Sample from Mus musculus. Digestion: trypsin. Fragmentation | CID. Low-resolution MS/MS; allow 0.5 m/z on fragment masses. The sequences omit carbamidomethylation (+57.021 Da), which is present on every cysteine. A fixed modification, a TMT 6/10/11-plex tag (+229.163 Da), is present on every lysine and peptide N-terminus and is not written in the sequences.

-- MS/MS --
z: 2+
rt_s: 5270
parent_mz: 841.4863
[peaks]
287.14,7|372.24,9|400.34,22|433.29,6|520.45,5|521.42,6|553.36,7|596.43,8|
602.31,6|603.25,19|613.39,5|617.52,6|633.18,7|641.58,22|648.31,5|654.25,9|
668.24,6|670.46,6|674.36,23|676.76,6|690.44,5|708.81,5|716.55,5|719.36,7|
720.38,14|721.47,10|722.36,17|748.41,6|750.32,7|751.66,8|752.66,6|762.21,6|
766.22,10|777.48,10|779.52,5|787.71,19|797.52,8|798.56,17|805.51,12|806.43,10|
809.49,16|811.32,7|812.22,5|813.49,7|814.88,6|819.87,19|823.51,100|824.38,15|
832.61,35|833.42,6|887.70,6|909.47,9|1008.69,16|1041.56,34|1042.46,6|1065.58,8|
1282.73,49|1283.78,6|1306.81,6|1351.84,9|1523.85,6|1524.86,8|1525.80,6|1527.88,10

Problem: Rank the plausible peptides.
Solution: GLPGSPGNVGPSGK (very high, 99%)

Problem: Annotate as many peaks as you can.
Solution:
287.14 b1
372.24 a2
400.34 b2
433.29 y2
520.45 y3
521.42 y9++
613.39 a5
617.52 y4
641.58 b5
674.36 y5
720.38 b6-H2O
777.48 b7-H2O
832.61 parent-H2O++
887.70 y7
909.47 b8
1008.69 b9
1041.56 y9
1042.46 y9 isotope
1065.58 b10
1282.73 y12
1283.78 y12 isotope
1306.81 b13